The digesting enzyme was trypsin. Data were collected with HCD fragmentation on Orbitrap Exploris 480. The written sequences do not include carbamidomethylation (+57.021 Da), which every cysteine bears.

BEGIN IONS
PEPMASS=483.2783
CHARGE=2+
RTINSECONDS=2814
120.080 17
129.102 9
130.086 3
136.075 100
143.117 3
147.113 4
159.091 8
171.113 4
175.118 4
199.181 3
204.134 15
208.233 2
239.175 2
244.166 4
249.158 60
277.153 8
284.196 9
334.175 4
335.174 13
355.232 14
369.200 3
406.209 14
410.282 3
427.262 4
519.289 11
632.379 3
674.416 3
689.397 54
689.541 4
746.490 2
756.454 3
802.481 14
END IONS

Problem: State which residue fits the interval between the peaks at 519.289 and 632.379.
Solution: The residue matching the gap of 113.090 is leucine or isoleucine (L/I), residue mass 113.084.

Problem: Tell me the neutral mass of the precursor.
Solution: It is 964.542 Da, since (m/z − 1.00728) × 2 gives that value.

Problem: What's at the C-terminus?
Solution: Lysine [K].

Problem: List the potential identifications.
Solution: {"YLGLLAMGK": "99%"}

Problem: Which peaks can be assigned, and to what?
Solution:
| m/z | ion |
|---|---|
| 129.102 | y1-H2O+ |
| 130.086 | y1-NH3+ |
| 136.075 | immonium Y |
| 143.117 | LG-CO internal |
| 147.113 | y1+ |
| 171.113 | LG internal |
| 204.134 | y2+ |
| 249.158 | a2+ |
| 277.153 | b2+ |
| 284.196 | LGL internal |
| 334.175 | b3+ |
| 335.174 | y3+ |
| 355.232 | GLLA internal |
| 406.209 | y4+ |
| 519.289 | y5+ |
| 632.379 | y6+ |
| 689.397 | y7+ |
| 802.481 | y8+ |

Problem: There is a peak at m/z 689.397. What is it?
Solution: What appears at m/z 689.397 is y7+, namely the last 7 residues (GLLAMGK), charge 1+.

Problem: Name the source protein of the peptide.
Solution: AP-3 complex subunit delta (apd-3, O16637), residues 320 to 328.

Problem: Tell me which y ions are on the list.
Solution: y1, y2, y3, y4, y5, y6, y7 and y8.